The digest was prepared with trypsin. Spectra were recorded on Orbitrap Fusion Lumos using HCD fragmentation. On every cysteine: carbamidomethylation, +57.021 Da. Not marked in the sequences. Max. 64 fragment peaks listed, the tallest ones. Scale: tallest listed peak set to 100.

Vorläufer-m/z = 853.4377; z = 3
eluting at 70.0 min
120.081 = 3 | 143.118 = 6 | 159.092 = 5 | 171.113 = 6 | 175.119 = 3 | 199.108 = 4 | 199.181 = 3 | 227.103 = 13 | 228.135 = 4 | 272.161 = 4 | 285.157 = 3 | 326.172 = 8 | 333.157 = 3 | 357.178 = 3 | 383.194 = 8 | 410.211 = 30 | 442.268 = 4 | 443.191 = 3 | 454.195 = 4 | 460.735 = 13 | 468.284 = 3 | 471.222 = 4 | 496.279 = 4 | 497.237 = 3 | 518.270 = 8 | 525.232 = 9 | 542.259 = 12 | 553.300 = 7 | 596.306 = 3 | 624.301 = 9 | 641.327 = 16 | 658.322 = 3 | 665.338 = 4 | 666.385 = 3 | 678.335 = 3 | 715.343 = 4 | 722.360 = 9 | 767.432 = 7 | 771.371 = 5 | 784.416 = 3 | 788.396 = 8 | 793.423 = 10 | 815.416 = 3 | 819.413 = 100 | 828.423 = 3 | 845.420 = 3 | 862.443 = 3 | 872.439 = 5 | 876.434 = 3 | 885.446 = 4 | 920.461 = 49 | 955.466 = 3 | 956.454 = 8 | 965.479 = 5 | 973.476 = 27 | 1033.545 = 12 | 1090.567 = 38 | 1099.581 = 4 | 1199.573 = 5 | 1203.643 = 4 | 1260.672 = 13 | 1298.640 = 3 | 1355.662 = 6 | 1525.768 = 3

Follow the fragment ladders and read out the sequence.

The uncharged mass of the precursor at m/z 853.4377 (3+) is 2557.291 Da.

y ladder, read from the C-terminal end, beginning with water plus a proton (19.018):
y1 175.119: +156.101 = R
y? 518.270: +343.151 = residues not identified by this step
y? 665.338: +147.068 = F
y? 722.360: +57.022 = G
y? 819.413: +97.053 = P
y? 920.461: +101.048 = T
y? 1033.545: +113.084 = L/I
y? 1090.567: +57.022 = G
y? 1203.643: +113.076 = L/I
y? 1260.672: +57.029 = G
The gap from the last y ion to the whole peptide (MH+) is 1297.63, which corresponds to residues not identified by this step

Here is the b series, read from the N-terminus and starting from a proton (1.007):
b2 171.113: +170.106 = a mass that would fit A + V, or G + L/I
b? 357.178: +186.065 = a mass that would fit W, or A + D, or E + G
b? 471.222: +114.044 = N
b? 542.259: +71.037 = A
b? 641.327: +99.068 = V
b? 788.396: +147.069 = F
b? 845.420: +57.024 = G
b? 973.476: +128.056 = Q
b? 1199.573: +226.097 = a mass that would fit E + P
b? 1298.640: +99.067 = V
b? 1355.662: +57.022 = G
b? 1525.768: +170.106 = a mass that would fit A + V, or G + L/I

Together the steps give {170.106}{186.065}NAVFGQ{226.097}VGLGLTPGF{343.151}R, with each open stretch written as its mass. I and L are not distinguished.

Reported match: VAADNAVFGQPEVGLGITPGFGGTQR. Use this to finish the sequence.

170.106 Da is VA, whose residues add up to 170.106.
186.065 Da is AD, whose residues add up to 186.064.
226.097 Da is PE, whose residues add up to 226.095.
343.151 Da is GGTQ, whose residues add up to 343.149.
Whole peptide: calculated 2557.293 Da, measured 2557.291.

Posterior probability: 99%
Fragment matches: y8 at 819.413, y9 at 920.461, y11 at 1090.567, y8^2 at 410.211, b10 at 973.476, b7 at 641.327, y9^2 at 460.735, internal PE at 227.103, y13 at 1260.672, y10 at 1033.545, b6 at 542.259, y16^2 at 793.423, b7-NH3 at 624.301, b6-NH3 at 525.232, y7 at 722.360, y5 at 518.270, internal PEVG at 383.194, b8 at 788.396, internal PEV at 326.172, b10-NH3 at 956.454, internal PEVGLG at 553.300, b2 at 171.113, a2 at 143.118, b14 at 1355.662, b12 at 1199.573, b8-NH3 at 771.371, y6 at 665.338, internal TP at 199.108, b5 at 471.222, y12 at 1203.643, internal GLG at 228.135, internal GIT at 272.161, b5-NH3 at 454.195, internal PEVGL at 496.279, internal NAV at 285.157, imm. F at 120.081, internal FGQ at 333.157, b16 at 1525.768, y1 at 175.119, b4 at 357.178, b13 at 1298.640, b9 at 845.420, b10-H2O at 955.466, y16-H2O^2 at 784.416